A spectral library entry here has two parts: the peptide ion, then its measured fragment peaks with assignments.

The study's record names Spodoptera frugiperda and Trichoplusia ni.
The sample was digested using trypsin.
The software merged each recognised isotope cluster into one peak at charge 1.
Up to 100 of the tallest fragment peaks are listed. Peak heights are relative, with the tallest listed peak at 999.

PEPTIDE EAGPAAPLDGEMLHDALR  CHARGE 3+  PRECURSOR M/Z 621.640
-----
127.087: 21 (int(GP-CO))
141.103: 21 (int(PA-CO))
147.113: 16
155.082: 47 (int(GP))
169.098: 48 (int(PA))
173.093: 47 (a2)
175.119: 24 (y1)
183.077: 42 (b2-H2O)
183.150: 66 (int(PL-CO))
197.129: 15
201.087: 16 (b2)
211.145: 30 (int(PL))
212.103: 12
215.139: 66
225.124: 16
226.119: 71 (int(AGP))
240.135: 32 (int(PAA))
242.150: 18
243.134: 50
252.135: 13
260.197: 29
269.161: 41
277.119: 22
297.156: 39 (int(AGPA))
309.156: 40
326.172: 55 (int(PLD))
337.151: 86 (b4-H2O)
338.208: 11
359.241: 53 (y3)
368.194: 12
373.282: 19
380.193: 90
386.205: 11
397.209: 15 (int(APLD))
408.188: 115 (b5-H2O)
474.268: 55 (y4)
479.225: 15 (b6-H2O)
486.368: 11
497.236: 23 (b6)
512.237: 32 (int(PLDGE))
557.400: 11
596.353: 25
597.357: 37
611.326: 151 (y5)
643.278: 17 (int(PLDGEM))
644.437: 31
685.341: 19
710.858: 13
724.412: 92 (y6)
741.453: 13
756.369: 17
758.479: 119
852.508: 29
855.452: 122 (y7)
868.526: 20
869.511: 68
886.539: 106
893.426: 18
984.495: 32 (y8)
999.613: 13
999.623: 82
1008.448: 23
1041.519: 226 (y9)
1138.525: 18 (y10-H2O)
1156.543: 399 (y10)
1192.566: 11
1269.628: 201 (y11)
1279.612: 14
1348.671: 65 (y12-H2O)
1366.681: 999 (y12)
1437.717: 203 (y13)
1508.754: 52 (y14)
1605.808: 97 (y15)
1662.827: 26 (y16)
-----
Estimated probability: 99%

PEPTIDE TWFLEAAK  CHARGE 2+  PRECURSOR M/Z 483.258
-----
120.081: 101 (immonium F)
129.066: 174
129.102: 67 (y1-H2O)
130.065: 18
130.086: 15 (y1-NH3)
132.081: 119
136.075: 35
136.775: 13
143.655: 15
147.112: 68 (y1)
148.320: 14
149.210: 12
157.134: 20
159.091: 69 (immonium W)
164.181: 13
175.118: 16
178.206: 48
178.237: 83
178.258: 16
185.129: 18
187.087: 227
200.139: 16 (y2-H2O)
201.087: 15 (int(EA))
218.150: 78 (y2)
226.118: 19
233.164: 63
243.136: 21 (int(LE))
260.140: 622 (a2)
261.164: 43
272.123: 17 (int(EAA))
288.134: 269 (b2)
289.188: 144 (y3)
309.162: 18
314.171: 66 (int(LEA))
390.202: 87 (int(FLE))
400.220: 24 (y4-H2O)
418.229: 122 (y4)
461.238: 85 (int(FLEA))
504.283: 28
531.316: 143 (y5)
677.122: 20
678.383: 999 (y6)
787.944: 17
847.431: 113 (y7-NH3)
864.464: 60 (y7)
-----
Estimated probability: 99%